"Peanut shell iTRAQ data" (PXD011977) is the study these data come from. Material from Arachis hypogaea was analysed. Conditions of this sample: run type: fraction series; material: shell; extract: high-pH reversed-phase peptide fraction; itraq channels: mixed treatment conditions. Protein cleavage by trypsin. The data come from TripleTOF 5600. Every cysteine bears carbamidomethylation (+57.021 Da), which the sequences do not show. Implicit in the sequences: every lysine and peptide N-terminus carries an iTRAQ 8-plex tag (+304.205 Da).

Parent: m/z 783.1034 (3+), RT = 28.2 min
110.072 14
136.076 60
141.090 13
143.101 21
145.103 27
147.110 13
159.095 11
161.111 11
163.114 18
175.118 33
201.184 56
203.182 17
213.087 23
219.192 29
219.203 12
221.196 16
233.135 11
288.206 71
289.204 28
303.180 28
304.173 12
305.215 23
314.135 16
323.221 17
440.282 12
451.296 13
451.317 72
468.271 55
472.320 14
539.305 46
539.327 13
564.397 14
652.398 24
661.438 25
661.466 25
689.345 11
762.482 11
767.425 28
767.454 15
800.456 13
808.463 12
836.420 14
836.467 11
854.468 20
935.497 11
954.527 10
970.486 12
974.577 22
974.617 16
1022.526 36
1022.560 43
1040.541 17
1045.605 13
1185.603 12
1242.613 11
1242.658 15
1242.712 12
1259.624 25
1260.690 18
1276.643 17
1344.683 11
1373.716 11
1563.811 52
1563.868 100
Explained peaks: 136.08 -> immonium Y | 314.14 -> int PDT | 440.28 -> a1+ | 451.32 -> y1+ | 468.27 -> b1+ | 539.31 -> b2+ | 564.40 -> y2+ | 652.40 -> b3+ | 661.47 -> y3+ | 767.43 -> b4+ | 854.47 -> b5+ | 935.50 -> b6-H2O+ | 974.58 -> y6+ | 1022.56 -> b7-H2O+ | 1040.54 -> b7+ | 1045.61 -> y7+ | 1185.60 -> b8-H2O+ | 1373.72 -> b10+ | 1563.87 -> y12-NH3+
Candidates:
#1 YAIN[Deamidated]SVSYVAPDTPLK [secure]
Modifications: deamidation on N4 | Calculated monoisotopic mass: 2346.2932 Da | Mass error: -2.1 ppm | Explained intensity: 40% | Backbone bonds with an ion: 11 of 15 | Measured neutral mass: 2346.288 Da | Order not fixed by the main ion series: V6-S7, Y8-V9, P11-T13